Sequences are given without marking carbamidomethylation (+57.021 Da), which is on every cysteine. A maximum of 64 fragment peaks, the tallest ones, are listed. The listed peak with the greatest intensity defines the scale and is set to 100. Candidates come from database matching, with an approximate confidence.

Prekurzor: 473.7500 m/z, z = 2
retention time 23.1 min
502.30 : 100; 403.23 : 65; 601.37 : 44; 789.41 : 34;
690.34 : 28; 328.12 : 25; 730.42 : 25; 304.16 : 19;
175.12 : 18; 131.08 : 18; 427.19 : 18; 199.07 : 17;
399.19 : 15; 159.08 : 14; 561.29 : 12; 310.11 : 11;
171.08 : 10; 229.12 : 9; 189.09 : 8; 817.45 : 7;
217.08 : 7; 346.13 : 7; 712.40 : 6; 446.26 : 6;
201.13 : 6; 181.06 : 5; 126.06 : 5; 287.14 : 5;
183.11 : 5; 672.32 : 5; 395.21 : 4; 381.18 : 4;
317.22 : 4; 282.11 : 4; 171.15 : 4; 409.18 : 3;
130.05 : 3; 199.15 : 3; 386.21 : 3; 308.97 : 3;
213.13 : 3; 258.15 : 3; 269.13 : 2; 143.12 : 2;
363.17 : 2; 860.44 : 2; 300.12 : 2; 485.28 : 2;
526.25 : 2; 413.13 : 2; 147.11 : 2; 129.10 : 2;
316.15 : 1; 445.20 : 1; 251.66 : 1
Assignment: ESEVVVER, 0.99
Calculated mass: 945.4767 Da; Mass error: +9.2 ppm; Bonds covered: 7 of 7; Protein match: Protein-glutamine gamma-glutamyltransferase E (TGM3, Q08188); Location: 581-588; Protein's organism: Homo sapiens; Observed mass: 945.485 Da
What each peak is:
502.30 : 100 = y4; 403.23 : 65 = y3; 601.37 : 44 = y5; 789.41 : 34 = ?;
690.34 : 28 = ?; 328.12 : 25 = b3-H2O; 730.42 : 25 = y6; 304.16 : 19 = y2;
175.12 : 18 = y1; 131.08 : 18 = ?; 427.19 : 18 = b4-H2O; 199.07 : 17 = b2-H2O;
399.19 : 15 = ?; 159.08 : 14 = ?; 561.29 : 12 = ?; 310.11 : 11 = ?;
171.08 : 10 = ?; 229.12 : 9 = int. EV; 189.09 : 8 = a2; 817.45 : 7 = y7;
217.08 : 7 = b2; 346.13 : 7 = b3; 712.40 : 6 = y6-H2O; 446.26 : 6 = ?;
201.13 : 6 = int. EV-CO; 181.06 : 5 = ?; 126.06 : 5 = ?; 287.14 : 5 = y2-NH3;
183.11 : 5 = ?; 672.32 : 5 = ?; 395.21 : 4 = ?; 381.18 : 4 = ?;
317.22 : 4 = ?; 282.11 : 4 = ?; 171.15 : 4 = int. VV-CO; 409.18 : 3 = ?;
130.05 : 3 = ?; 199.15 : 3 = int. VV; 386.21 : 3 = y3-NH3; 308.97 : 3 = ?;
213.13 : 3 = ?; 258.15 : 3 = ?; 269.13 : 2 = ?; 143.12 : 2 = ?;
363.17 : 2 = ?; 860.44 : 2 = ?; 300.12 : 2 = ?; 485.28 : 2 = y4-NH3;
526.25 : 2 = b5-H2O; 413.13 : 2 = ?; 147.11 : 2 = ?; 129.10 : 2 = ?;
316.15 : 1 = int. SEV; 445.20 : 1 = b4; 251.66 : 1 = y4^2

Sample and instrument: The origin of the sample is Homo sapiens. The data were collected using HCD fragmentation.